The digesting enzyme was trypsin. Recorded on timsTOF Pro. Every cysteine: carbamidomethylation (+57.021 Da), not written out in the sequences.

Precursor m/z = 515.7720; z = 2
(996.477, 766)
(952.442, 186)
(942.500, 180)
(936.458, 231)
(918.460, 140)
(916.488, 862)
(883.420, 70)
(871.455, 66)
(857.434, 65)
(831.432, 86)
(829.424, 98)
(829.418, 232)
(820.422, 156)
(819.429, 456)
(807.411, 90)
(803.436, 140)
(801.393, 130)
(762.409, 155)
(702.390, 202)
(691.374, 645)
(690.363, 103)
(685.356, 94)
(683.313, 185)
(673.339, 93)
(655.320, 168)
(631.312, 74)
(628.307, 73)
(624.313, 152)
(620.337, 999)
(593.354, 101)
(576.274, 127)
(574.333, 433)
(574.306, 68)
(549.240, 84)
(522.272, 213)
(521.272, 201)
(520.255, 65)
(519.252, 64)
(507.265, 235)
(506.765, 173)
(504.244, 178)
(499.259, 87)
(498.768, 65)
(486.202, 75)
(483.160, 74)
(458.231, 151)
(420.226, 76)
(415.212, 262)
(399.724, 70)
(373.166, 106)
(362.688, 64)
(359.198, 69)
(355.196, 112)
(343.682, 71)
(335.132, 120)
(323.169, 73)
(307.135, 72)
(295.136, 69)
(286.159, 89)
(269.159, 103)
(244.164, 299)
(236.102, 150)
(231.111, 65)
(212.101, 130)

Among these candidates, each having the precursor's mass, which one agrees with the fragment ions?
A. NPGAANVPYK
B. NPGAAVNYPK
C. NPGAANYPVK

B, peptide NPGAAVNYPK.

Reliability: confident
Interpreted peaks:
620.337,y5
916.488,y9
691.374,y6
819.429,y8
244.164,y2
521.272,y4
504.244,y4-17
506.765,prec-18^2+
762.409,y7
624.313,b7
212.101,b2